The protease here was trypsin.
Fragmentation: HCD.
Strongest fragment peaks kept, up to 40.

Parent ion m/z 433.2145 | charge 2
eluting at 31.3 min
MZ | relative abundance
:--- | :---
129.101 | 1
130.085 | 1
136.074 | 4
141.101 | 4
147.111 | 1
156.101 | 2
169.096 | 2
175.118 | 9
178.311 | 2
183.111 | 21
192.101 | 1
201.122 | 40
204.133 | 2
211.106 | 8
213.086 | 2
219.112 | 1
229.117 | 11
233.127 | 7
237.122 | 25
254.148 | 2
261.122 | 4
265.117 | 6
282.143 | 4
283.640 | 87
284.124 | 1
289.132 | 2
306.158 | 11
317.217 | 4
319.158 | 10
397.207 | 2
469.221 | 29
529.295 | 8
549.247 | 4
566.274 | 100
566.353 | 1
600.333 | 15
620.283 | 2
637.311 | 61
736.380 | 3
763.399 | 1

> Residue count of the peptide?
7 residues long.

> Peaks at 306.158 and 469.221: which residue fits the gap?
The two peaks differ by 163.063; this matches tyrosine (Y), residue mass 163.063.

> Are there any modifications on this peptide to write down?
No, nothing to report.

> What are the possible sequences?
EVAPYMR (firm)

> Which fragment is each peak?
136.07 = imm Y, 141.10 = internal-AP-CO, 169.10 = internal-AP, 175.12 = y1+, 201.12 = a2+, 211.11 = b2-H2O+, 229.12 = b2+, 233.13 = internal-PY-CO, 261.12 = internal-PY, 282.14 = b3-H2O+, 283.64 = y4++, 289.13 = y2-NH3+, 306.16 = y2+, 319.16 = y5++, 397.21 = b4+, 469.22 = y3+, 549.25 = y4-NH3+, 566.27 = y4+, 620.28 = y5-NH3+, 637.31 = y5+, 736.38 = y6+

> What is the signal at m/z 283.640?
m/z 283.640 represents y4++, namely the last 4 residues (PYMR), charge 2+.

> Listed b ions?
b2 and b4.

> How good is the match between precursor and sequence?
The deviation from the calculated m/z of 433.2155 is -2.2 ppm.